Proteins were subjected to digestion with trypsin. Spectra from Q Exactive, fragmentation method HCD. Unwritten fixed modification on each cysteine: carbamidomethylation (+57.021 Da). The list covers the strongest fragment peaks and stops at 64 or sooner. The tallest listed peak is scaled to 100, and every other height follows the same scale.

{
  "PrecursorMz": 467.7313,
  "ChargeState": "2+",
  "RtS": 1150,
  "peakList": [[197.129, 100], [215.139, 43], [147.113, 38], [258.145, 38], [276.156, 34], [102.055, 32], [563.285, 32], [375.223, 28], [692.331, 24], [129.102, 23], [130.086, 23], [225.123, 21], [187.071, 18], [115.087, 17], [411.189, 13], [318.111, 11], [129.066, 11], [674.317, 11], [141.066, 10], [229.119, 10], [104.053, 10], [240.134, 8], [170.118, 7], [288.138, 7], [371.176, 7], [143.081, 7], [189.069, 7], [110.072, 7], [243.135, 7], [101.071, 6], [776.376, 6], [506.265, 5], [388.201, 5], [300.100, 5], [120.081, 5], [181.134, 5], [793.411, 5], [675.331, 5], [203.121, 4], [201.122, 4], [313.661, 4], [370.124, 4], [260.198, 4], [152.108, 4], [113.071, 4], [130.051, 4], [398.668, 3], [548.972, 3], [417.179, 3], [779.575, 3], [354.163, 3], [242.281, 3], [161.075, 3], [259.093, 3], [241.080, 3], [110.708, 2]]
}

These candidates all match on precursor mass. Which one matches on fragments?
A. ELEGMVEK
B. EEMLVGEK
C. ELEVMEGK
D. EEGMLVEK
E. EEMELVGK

A, sequence ELEGMVEK. A count of matched b and y ions gives 7 for A, 3 for B, 4 for C, 4 for D and 2 for E.

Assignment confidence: 99%
Peak assignments: 147.113 y1 +K, 276.156 y2 +E, 375.223 y3 +V, 506.265 y4 +M, 563.285 y5 +G, 692.331 y6 +E, 243.135 b2 +EL, 129.102 y1-18, 130.086 y1-17, 258.145 y2-18, 674.317 y6-18, 225.123 b2-18, 354.163 b3-18, 411.189 b4-18, 102.055 a1, 215.139 a2, 161.075 internal-GM-28, 187.071 internal-EG, 189.069 internal-GM, 201.122 internal-VE-28, 229.119 internal-VE, 288.138 internal-GMV, 300.100 internal-EGM-18, 318.111 internal-EGM, 417.179 internal-EGMV, 104.053 imm M